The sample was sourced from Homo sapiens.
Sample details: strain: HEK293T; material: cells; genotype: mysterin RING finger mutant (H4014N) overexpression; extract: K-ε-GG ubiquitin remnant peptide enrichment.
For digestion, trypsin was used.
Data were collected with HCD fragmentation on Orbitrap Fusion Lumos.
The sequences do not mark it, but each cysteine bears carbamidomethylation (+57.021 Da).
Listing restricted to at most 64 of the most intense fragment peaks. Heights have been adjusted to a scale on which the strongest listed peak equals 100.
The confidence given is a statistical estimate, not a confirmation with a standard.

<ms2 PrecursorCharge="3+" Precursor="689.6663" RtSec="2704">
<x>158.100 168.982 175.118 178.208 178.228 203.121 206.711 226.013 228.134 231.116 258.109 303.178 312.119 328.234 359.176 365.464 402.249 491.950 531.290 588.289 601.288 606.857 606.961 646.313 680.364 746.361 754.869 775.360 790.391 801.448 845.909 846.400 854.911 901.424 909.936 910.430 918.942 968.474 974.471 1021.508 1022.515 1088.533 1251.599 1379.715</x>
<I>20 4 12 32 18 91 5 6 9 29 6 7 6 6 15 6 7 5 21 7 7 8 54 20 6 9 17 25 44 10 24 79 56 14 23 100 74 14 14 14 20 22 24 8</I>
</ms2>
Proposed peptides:
#1 MVQEAEKYK(gg)AEDEVQR | 0.99
Formula: C86H139N25O32S; Calculated monoisotopic mass: 2065.9739 Da; Precursor error: +1.5 ppm; Matched intensity: 73%; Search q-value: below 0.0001; Protein's organism: Homo sapiens; Precursor neutral mass: 2065.977 Da; Order not shown by the fragments: E6-K7
Assigned peaks: 910.43 is y14-NH3²⁺, 203.12 is a2, 846.40 is y7, 918.94 is y14²⁺, 854.91 is y13²⁺, 790.39 is y12²⁺, 231.12 is b2, 775.36 is y6, 1251.60 is y9, 845.91 is y13-H2O²⁺, 909.94 is y14-H2O²⁺, 1088.53 is y8, 531.29 is y4, 646.31 is y5, 754.87 is y11²⁺, 359.18 is b3, 968.47 is y15²⁺, 175.12 is y1, 746.36 is y11-NH3²⁺, 228.13 is int VQ, 402.25 is y3, 303.18 is y2, 258.11 is int QE